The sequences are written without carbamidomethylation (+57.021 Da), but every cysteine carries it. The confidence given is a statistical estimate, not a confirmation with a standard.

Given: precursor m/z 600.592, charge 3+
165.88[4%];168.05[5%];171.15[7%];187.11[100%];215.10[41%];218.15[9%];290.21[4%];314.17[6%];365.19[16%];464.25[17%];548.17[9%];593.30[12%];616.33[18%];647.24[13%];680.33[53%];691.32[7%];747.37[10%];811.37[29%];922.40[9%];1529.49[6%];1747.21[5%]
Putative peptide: DVVGM(ox)NNDQMSEVM(ox)AK
Assignment confidence: very high
Also possible: none
PTMs: oxidation on M5 and oxidation on M14; Formula: C70H118N20O29S3; Explained intensity: 84%; Cleavages seen: 8 of 15; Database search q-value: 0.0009; Protein match: 6-phosphogluconate dehydrogenase, decarboxylating (RvY_11443-1, A0A1D1VLI9); Species: Ramazzottius varieornatus; Precursor neutral mass: 1798.754 Da; Order not fixed by the main ion series: D1-V2, G4-Q9, A15-K16
What each peak is:
y2 +AK	218.15
y3 +M(ox)	365.19
y4 +V	464.25
y5 +E	593.30
y6 +S	680.33
y7 +M	811.37
b2 +DV	215.10
b3 +V	314.17
y6-64	616.33
y7-64	747.37
y8-17	922.40
a2	187.11

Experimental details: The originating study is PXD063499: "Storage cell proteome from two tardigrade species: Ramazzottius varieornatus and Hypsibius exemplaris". Species listed for the study: Ramazzottius varieornatus and Hypsibius exemplaris. The sample: material: storage cells; treatment: starved 48 h. Digestion of the proteins employed trypsin. Spectra were acquired by HCD fragmentation; the instrument was Orbitrap Exploris 480.